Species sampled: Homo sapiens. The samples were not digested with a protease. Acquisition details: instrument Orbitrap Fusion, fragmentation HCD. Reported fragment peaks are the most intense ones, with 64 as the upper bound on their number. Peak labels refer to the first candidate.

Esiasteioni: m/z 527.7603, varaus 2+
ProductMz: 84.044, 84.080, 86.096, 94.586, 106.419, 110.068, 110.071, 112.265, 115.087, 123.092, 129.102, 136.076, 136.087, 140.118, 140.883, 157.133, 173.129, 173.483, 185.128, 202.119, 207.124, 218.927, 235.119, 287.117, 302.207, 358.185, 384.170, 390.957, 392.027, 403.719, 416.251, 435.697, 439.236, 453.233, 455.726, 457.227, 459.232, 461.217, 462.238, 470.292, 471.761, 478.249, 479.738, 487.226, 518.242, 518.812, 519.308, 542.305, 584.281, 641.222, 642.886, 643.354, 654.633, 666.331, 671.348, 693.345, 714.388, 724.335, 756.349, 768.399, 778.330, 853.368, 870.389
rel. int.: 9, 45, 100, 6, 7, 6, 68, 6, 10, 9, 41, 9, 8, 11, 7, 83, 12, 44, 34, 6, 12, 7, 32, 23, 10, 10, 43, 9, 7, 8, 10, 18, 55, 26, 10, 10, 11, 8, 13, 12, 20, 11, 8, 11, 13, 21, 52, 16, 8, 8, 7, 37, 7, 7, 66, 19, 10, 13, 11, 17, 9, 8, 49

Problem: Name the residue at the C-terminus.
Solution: That is methionine (M).

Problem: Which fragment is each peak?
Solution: 287.12 [y2] | 384.17 [y3] | 756.35 [y6] | 870.39 [y7] | 435.70 [y7^2+] | 185.13 [b2] | 542.31 [b5] | 671.35 [b6] | 768.40 [b7] | 453.23 [b8^2+] | 853.37 [y7-17] | 157.13 [a2] | 643.35 [a6] | 207.12 [internal-PH-28] | 235.12 [internal-PH] | 358.19 [internal-NSR] | 487.23 [internal-NSRE] | 84.04 [imm. E-18] | 86.10 [imm. L/I] | 110.07 [imm. H]

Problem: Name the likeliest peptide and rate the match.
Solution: ALNSREPHM
Probability: 99%
Could also be: none found